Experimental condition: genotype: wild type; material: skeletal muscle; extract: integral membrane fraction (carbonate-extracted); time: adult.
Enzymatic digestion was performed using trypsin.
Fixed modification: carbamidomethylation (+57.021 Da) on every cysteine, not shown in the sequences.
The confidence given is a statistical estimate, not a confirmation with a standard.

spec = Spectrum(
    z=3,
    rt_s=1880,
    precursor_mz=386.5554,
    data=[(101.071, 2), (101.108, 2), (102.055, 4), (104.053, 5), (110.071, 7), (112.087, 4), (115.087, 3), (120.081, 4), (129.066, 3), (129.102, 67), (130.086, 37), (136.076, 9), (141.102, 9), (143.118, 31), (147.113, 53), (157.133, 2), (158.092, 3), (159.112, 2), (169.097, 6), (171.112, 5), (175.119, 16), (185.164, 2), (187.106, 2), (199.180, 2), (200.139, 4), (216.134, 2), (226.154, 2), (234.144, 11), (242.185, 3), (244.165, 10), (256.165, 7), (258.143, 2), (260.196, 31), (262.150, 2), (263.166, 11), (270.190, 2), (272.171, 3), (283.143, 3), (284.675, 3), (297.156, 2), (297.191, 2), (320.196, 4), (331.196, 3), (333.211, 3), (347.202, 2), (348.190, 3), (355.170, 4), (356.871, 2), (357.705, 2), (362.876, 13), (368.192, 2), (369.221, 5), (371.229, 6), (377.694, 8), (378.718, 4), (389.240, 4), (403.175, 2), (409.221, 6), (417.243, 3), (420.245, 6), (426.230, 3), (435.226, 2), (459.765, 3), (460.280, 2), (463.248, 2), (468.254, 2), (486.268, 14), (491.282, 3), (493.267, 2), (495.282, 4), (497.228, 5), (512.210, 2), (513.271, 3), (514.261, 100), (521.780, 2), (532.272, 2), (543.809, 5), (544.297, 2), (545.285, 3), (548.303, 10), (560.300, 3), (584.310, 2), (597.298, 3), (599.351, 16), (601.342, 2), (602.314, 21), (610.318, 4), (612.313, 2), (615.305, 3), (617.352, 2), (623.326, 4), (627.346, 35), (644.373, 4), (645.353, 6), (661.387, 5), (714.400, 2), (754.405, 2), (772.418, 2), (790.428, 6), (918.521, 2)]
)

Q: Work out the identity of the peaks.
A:
147.113 → y1
234.144 → y2
333.211 → y3
420.245 → y4
491.282 → y5
548.303 → y6
661.387 → y7
331.196 → y7^2
790.428 → y8
918.521 → y9
459.765 → y9^2
495.282 → y10^2
543.809 → y11^2
362.876 → y11^3
169.097 → b2
129.102 → y1-H2O
130.086 → y1-NH3
216.134 → y2-H2O
772.418 → y8-H2O
141.102 → a2
258.143 → internal-ASV
297.191 → internal-PAK
371.229 → internal-KEL
426.230 → internal-PAKE
101.108 → Imm-K
102.055 → Imm-E

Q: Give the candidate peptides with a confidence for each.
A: APAKELGASVSK (confident, 99%)